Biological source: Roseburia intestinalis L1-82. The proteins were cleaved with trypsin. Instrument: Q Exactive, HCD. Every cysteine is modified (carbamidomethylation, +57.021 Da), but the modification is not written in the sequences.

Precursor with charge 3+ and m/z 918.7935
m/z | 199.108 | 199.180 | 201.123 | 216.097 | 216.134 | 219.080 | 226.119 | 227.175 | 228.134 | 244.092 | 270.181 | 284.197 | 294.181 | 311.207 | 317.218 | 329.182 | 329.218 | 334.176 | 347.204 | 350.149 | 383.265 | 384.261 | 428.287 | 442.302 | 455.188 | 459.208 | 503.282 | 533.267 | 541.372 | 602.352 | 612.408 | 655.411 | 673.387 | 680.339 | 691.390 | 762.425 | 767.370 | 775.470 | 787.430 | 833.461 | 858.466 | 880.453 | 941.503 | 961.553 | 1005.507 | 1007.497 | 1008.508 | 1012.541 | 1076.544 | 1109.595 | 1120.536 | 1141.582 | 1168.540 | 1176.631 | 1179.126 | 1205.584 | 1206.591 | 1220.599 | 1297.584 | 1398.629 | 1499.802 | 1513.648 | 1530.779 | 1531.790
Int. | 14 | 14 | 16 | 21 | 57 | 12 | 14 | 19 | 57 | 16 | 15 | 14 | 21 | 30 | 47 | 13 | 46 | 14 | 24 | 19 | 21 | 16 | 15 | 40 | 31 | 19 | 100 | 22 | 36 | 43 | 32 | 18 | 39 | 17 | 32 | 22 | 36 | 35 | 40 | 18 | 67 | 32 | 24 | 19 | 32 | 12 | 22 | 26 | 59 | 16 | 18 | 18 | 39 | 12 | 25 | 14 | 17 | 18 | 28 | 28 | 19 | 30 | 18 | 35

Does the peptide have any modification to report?
Yes. To report: oxidation on M17.

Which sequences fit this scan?
SKIIVAYWSQTGNTEAM(+15.99)ANAVGEGIK - 90%

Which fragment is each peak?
{"503.282": "y5+", "858.466": "y9+", "1076.544": "y11+", "216.134": "b2+", "228.134": "int(AVG)", "317.218": "y3+", "329.218": "b3+", "602.352": "y6+", "442.302": "b4+", "787.430": "y8+", "673.387": "y7+", "541.372": "b5+", "775.470": "b7+", "1531.790": "b14-H2O+", "1005.507": "y10+", "612.408": "b6+", "311.207": "b3-H2O+", "1012.541": "y11-CH4SO+", "941.503": "y10-CH4SO+", "216.097": "int(SQ)", "350.149": "int(YW)", "961.553": "b8+", "227.175": "int(II)", "1141.582": "y12-CH4SO+", "1206.591": "y12+ M+1", "244.092": "int(GEG)", "1205.584": "y12+", "199.180": "int(II-CO)", "334.176": "int(VAY)", "199.108": "b2-NH3+", "284.197": "int(IVA)", "1176.631": "b10+", "219.080": "int(AM(+15.99))"}